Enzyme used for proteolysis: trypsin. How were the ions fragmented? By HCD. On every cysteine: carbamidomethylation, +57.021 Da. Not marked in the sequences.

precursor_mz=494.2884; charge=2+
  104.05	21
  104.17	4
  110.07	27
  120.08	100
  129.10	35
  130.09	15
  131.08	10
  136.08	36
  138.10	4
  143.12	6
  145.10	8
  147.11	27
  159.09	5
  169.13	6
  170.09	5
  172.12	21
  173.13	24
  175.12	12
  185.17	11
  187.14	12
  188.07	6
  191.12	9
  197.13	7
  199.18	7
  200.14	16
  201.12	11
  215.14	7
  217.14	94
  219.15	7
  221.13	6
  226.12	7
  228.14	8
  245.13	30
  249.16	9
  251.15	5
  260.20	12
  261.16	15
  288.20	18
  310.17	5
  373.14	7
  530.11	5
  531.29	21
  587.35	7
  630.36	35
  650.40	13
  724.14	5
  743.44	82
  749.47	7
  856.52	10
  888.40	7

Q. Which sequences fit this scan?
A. MIIVNEIR
Reliability: near certain

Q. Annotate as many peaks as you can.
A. 104.05 = immonium M | 175.12 = y(1) | 217.14 = a(2) | 245.13 = b(2) | 288.20 = y(2) | 531.29 = y(4) | 630.36 = y(5) | 743.44 = y(6)

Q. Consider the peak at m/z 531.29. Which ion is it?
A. It is y(4) at m/z 531.29: the last 4 residues (NEIR), charge 1+.

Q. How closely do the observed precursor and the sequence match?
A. We calculate m/z 494.2864, so the error is +4.0 ppm.